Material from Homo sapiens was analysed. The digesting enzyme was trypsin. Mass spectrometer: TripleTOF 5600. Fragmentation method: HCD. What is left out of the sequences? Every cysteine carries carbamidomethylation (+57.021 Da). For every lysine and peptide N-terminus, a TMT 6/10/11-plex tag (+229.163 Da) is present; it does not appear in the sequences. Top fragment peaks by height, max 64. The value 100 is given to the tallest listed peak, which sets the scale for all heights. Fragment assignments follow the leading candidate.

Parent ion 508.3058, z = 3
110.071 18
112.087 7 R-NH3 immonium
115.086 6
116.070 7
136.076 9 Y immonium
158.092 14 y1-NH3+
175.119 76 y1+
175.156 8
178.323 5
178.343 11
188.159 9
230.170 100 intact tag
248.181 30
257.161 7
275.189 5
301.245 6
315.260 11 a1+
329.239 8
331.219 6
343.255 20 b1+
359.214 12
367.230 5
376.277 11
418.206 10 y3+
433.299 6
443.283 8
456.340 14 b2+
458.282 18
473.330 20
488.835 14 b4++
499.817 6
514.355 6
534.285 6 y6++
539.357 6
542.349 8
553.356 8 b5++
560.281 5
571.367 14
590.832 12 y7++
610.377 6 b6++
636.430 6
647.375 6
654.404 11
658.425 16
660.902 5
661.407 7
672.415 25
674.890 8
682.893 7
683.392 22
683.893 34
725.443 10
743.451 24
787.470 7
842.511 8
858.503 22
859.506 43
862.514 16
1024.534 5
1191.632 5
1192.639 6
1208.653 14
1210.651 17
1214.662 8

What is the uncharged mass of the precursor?
The neutral mass is 1521.896 Da, from (m/z − 1.00728) × 3.

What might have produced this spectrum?
IIYKENER
Estimated probability: 99%
Likely also present: EVITAVR [z=2] - b2+ = 458.282, b3+ = 571.367, y6+ = 658.425, b4+ = 672.415, b5+ = 743.451